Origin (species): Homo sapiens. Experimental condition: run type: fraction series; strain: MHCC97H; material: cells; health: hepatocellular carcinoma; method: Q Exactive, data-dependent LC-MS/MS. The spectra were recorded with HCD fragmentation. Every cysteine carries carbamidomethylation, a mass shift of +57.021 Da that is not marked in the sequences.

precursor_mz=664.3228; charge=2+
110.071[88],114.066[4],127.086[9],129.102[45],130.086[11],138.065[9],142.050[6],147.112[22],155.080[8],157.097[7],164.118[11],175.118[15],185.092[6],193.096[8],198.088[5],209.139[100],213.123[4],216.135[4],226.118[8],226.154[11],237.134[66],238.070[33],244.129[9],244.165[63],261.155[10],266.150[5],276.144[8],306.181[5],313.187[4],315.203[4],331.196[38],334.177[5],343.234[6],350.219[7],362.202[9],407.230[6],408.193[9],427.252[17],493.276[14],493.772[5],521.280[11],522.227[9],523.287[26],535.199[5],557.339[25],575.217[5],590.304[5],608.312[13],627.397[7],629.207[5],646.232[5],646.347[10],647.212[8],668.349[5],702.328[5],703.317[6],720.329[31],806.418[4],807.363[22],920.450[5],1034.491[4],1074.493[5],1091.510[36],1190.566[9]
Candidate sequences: {"HVGNISPTCTNK": 0.99}
Modifications: only the fixed ones | Chemical formula: C54H90N18O19S | Error: -3.0 ppm | Backbone bonds with an ion: 10 of 11 | Protein: RNA-binding protein 4 (RBM4, Q9BWF3) | Neutral mass: 1326.631 Da
Fragment annotation: 110.071 = imm(H), 129.102 = y1-H2O, 130.086 = y1-NH3, 147.112 = y1, 157.097 = internal-VG, 185.092 = internal-SP, 209.139 = a2, 237.134 = b2, 244.129 = y2-NH3, 261.155 = y2, 276.144 = b3-H2O, 362.202 = y3, 408.193 = b4, 521.280 = b5, 522.227 = y4, 590.304 = b6-H2O, 608.312 = b6, 702.328 = y6-H2O, 720.329 = y6, 806.418 = b8, 807.363 = y7, 920.450 = y8, 1034.491 = y9, 1074.493 = y10-NH3, 1091.510 = y10, 1190.566 = y11